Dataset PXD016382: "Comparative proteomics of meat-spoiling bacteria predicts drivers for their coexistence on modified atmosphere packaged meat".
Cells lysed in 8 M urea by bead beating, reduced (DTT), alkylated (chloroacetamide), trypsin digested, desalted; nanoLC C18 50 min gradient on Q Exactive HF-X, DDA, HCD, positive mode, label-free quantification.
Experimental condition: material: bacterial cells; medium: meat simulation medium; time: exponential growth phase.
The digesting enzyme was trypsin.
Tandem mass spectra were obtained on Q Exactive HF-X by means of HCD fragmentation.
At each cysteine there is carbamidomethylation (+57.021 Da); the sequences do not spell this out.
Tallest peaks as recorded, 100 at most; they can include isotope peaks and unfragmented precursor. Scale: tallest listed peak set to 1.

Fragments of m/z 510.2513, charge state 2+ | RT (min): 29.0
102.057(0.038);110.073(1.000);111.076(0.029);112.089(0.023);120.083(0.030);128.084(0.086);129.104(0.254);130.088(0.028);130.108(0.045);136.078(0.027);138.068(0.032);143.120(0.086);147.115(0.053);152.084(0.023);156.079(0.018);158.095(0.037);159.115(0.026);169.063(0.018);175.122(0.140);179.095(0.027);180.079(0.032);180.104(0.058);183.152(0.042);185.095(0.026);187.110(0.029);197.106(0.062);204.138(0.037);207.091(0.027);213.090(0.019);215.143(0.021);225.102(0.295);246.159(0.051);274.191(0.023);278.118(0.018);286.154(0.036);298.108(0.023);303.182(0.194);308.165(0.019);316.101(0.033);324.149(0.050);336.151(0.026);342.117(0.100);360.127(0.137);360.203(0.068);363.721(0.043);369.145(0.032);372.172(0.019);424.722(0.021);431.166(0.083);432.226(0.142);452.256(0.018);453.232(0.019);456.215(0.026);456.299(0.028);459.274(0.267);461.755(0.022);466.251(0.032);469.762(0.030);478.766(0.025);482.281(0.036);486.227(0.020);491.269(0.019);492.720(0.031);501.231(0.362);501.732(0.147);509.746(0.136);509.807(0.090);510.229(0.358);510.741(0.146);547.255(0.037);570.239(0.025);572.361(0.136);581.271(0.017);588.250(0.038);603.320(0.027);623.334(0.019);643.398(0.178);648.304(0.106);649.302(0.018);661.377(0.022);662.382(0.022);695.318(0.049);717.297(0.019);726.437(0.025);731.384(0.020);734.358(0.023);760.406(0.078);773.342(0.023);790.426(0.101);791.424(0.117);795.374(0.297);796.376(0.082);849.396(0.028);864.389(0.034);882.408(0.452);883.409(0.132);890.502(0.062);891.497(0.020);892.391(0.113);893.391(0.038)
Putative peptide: HSNLM[+15.9949]VM[+15.9949]R
Match probability: 60%
Annotation: 110.073 imm. H; 111.076 imm. H iso1; 158.095 y1-NH3; 175.122 y1; 197.106 a2; 207.091 b2-H2O; 225.102 b2; 501.231 precursor-H2O 2+; 501.732 precursor-H2O 2+ iso1; 731.384 y6-CH4SO; 795.374 y6; 796.376 y6 iso1; 864.389 y7-H2O; 882.408 y7; 883.409 y7 iso1